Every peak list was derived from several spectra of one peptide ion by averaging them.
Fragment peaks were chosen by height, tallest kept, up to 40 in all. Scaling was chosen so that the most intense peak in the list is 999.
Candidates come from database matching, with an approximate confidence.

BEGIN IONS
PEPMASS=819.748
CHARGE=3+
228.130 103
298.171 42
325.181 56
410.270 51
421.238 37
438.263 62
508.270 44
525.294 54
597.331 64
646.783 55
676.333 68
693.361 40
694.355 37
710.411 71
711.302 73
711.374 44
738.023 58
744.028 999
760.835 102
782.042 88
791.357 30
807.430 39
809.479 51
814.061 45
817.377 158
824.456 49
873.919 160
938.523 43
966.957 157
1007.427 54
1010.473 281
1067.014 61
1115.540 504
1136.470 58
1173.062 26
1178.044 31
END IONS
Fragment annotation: 744.028 = y19³⁺ | 1115.540 = y19²⁺ | 873.919 = y15²⁺ | 817.377 = y14²⁺ | 966.957 = y16²⁺ | 228.130 = b2 | 760.835 = y13²⁺ | 782.042 = y20³⁺ | 711.302 = y12²⁺ | 710.411 = int(PLSWLL) | 676.333 = y5 | 597.331 = int(PLSWL) | 438.263 = b4 | 1067.014 = y18²⁺ | 1136.470 = y9 | 325.181 = b3 | 646.783 = y11²⁺ | 1007.427 = y8 | 525.294 = b5 | 410.270 = a4 | 824.456 = b7 | 814.061 = precursor-NH3³⁺ | 508.270 = b5-NH3 | 711.374 = b6 | 298.171 = int(PLS) | 693.361 = b6-H2O | 807.430 = b7-NH3 | 421.238 = b4-NH3 | 791.357 = y6
Ranked matches:
#1 LNPLSWLLVEGVESEDHTYQK 99%
Residues whose order the peaks leave open: G11-V12, S14-E15, H17-K21

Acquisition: The sample is from Zea mays. Fragmentation used: CID.